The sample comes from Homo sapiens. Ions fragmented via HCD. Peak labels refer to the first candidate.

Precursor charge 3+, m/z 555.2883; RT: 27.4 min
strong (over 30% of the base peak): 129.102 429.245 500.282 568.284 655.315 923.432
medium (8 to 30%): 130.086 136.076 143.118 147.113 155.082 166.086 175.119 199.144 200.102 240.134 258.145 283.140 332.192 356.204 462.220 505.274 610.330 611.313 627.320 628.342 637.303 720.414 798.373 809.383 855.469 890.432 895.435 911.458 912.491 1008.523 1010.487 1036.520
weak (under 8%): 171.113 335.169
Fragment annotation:
- 129.102: y(1)-H2O
- 130.086: y(1)-NH3
- 143.118: int(GL-CO)
- 147.113: y(1)
- 155.082: int(PG)
- 171.113: int(GL)
- 200.102: b(2)
- 258.145: y(2)-NH3
- 283.140: int(PGQ)
- 332.192: y(3)
- 356.204: b(3)
- 429.245: y(4)
- 462.220: b(10)²⁺
- 500.282: y(5)
- 505.274: y(11)²⁺
- 568.284: b(5)
- 611.313: y(6)-NH3
- 627.320: a(6)
- 628.342: y(6)
- 637.303: b(6)-H2O
- 655.315: b(6)
- 809.383: b(8)
- 855.469: y(9)
- 895.435: a(10)
- 912.491: y(10)
- 923.432: b(10)
- 1008.523: a(11)
- 1036.520: b(11)
First choice: AQRPDSPGGGLQAPGQK
Estimated confidence: very strong
Protein match: Intracellular hyaluronan-binding protein 4 (HABP4, Q5JVS0) | Residues: 103-119 | Measured neutral mass: 1662.843 Da | Order not shown by the fragments: A1-Q2, P4-D5, G15-Q16